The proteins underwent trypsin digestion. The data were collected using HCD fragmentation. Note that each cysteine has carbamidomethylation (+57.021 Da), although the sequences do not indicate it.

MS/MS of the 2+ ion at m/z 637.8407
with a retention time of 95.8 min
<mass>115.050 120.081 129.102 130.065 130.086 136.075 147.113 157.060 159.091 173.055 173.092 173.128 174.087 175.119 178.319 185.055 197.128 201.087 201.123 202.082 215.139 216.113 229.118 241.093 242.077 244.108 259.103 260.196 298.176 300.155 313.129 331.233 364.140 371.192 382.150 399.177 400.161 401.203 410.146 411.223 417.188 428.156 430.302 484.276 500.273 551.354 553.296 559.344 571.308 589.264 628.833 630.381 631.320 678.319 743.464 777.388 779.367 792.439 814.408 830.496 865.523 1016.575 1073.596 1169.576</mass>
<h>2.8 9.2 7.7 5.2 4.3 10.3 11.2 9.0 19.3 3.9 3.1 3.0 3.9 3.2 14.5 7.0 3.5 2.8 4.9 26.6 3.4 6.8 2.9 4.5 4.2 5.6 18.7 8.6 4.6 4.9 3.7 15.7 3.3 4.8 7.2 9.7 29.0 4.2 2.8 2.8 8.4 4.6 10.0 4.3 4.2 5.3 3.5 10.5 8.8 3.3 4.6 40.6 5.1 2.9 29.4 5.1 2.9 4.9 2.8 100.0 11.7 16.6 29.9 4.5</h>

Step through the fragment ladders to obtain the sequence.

From precursor m/z 637.8407 and charge 2+, the neutral mass comes to 1273.667 Da.

y series, C-terminal end first, starting from the mass of water plus a proton (19.018):
y1 147.113: +128.095 = K
y2 260.196: +113.083 = L/I
y3 331.233: +71.037 = A
y4 430.302: +99.069 = V
y5 559.344: +129.042 = E
y6 630.381: +71.037 = A
y7 743.464: +113.083 = L/I
y8 830.496: +87.032 = S
y9 1016.575: +186.079 = W
y10 1073.596: +57.021 = G
End of the y ladder to MH+: 201.08 = a gap that fits N + S (order open)

For the b series, read from the N-terminus and start from a proton (1.007):
b2 202.082: +201.075 = a gap that fits N + S (order open)
b3 259.103: +57.021 = G

These steps get as far as [gap 201.075]GWSLAEVALK, leaving the gaps open. Each L may be isoleucine.

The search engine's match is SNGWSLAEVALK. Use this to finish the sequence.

Gap 201.075 -> SN (201.075)
Peptide mass: 1273.667 Da (calculated).

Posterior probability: 99%
What each peak is: 129.102 y1-H2O, 130.086 y1-NH3, 147.113 y1, 159.091 immonium W, 173.092 internal AE-CO, 173.128 internal SL-CO, 174.087 a2, 185.055 b2-NH3, 201.087 internal AE, 201.123 internal SL, 202.082 b2, 216.113 internal GW-CO, 229.118 internal EV, 241.093 b3-H2O, 242.077 b3-NH3, 244.108 internal GW, 259.103 b3, 260.196 y2, 300.155 internal AEV, 331.233 y3, 371.192 internal AEVA, 401.203 internal SLAE, 428.156 b4-NH3, 430.302 y4, 559.344 y5, 628.833 p-H2O^2, 630.381 y6, 743.464 y7, 830.496 y8, 1016.575 y9, 1073.596 y10